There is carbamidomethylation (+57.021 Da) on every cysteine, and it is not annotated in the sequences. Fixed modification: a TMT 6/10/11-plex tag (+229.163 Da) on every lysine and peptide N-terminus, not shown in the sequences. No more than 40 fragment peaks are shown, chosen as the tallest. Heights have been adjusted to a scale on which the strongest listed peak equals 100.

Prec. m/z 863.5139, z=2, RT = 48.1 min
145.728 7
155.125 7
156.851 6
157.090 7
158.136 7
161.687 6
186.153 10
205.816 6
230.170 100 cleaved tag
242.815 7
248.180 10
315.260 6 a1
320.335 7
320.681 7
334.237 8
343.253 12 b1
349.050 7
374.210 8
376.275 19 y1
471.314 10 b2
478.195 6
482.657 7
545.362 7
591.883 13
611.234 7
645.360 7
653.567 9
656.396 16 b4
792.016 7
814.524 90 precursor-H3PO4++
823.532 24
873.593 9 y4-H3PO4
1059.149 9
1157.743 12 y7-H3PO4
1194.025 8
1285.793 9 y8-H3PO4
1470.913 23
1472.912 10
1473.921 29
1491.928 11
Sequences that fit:
1. LQGQVS(+79.97)AKK [99%]
Modified residues: phosphorylation on S6 | Organism: Homo sapiens | Order not shown by the fragments: G3-Q4, V5-K8

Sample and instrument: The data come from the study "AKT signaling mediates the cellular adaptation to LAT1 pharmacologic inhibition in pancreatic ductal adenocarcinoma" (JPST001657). The sample was sourced from Homo sapiens. Cleaved with trypsin. Measurements were performed with Q Exactive as the instrument.